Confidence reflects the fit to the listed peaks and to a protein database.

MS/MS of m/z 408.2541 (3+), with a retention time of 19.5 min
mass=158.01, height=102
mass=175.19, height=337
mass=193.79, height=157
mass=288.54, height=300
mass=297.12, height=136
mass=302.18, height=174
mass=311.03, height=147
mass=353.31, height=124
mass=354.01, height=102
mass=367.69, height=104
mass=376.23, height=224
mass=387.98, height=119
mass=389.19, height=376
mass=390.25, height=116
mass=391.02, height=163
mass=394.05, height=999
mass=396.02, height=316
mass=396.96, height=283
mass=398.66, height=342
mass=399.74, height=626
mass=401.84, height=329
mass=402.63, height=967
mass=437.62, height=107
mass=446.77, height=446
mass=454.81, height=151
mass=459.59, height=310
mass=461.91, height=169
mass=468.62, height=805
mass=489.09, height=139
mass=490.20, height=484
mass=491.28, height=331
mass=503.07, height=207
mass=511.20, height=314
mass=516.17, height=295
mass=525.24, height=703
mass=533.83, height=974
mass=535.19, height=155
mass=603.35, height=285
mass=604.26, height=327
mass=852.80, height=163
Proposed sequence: (+229.16)-RFSITTLR
Reliability: 50%
Alternative assignments: (+229.16)-RFSLTTLR (confidence 50%)
Leucine and isoleucine cannot be told apart here.
Labelled peaks, taking the likeliest candidate: {"y1": 175.19, "y3": 389.19, "y4": 490.20, "y5": 603.35, "y5 2+": 302.18, "b1 2+": 193.79, "b3 2+": 311.03, "b4 2+": 367.69, "b6 2+": 468.62, "b7 2+": 525.24, "y1-NH3": 158.01, "p-H2O 3+": 402.63, "y3 M+1": 390.25}

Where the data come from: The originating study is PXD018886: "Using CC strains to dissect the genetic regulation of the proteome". The sample is from Mus musculus. Sample details: material: liver; strain: Collaborative Cross inbred strains (mixed); mixed: 10 Collaborative Cross mice of both sexes plus pooled reference channel. Peptides were generated by digestion with trypsin. Note that the data were acquired on Orbitrap Fusion Lumos with CID fragmentation. MS2 resolution: low (0.5 m/z tolerance).